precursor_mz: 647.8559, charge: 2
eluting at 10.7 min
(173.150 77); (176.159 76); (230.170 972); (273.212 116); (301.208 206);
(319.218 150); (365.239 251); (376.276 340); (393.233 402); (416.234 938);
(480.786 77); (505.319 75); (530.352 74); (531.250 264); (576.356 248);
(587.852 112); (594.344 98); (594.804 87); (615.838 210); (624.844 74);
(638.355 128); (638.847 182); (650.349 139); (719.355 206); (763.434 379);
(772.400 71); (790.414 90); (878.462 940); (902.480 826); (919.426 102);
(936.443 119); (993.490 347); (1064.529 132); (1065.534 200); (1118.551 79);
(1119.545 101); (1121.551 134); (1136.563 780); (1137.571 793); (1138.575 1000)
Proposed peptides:
#1 [+229.1629]-YPNDAEK[+229.1629] (95%)
Modified residues: a TMT 6/10/11-plex tag on the N-terminus and a TMT 6/10/11-plex tag on K7
Theoretical neutral mass: 1293.6971 Da
Precursor error: +0.1 ppm
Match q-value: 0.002
Protein: Dynein light chain (LC10, A8J5C4)
Protein positions: 45-51
Precursor neutral mass: 1293.697 Da
Identified fragments:
376.276	y1
505.319	y2
576.356	y3
902.480	y6
393.233	b1
719.355	b4
365.239	a1
638.847	prec-H2O(2+)
230.170	tag ion

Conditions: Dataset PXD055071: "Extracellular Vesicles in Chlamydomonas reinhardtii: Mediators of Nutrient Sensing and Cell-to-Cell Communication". Organism: Chlamydomonas reinhardtii. Conditions of this sample: material: extracellular vesicles from culture medium. The enzyme used for digestion was trypsin. Fragmentation was carried out by HCD, with Orbitrap Fusion as the instrument.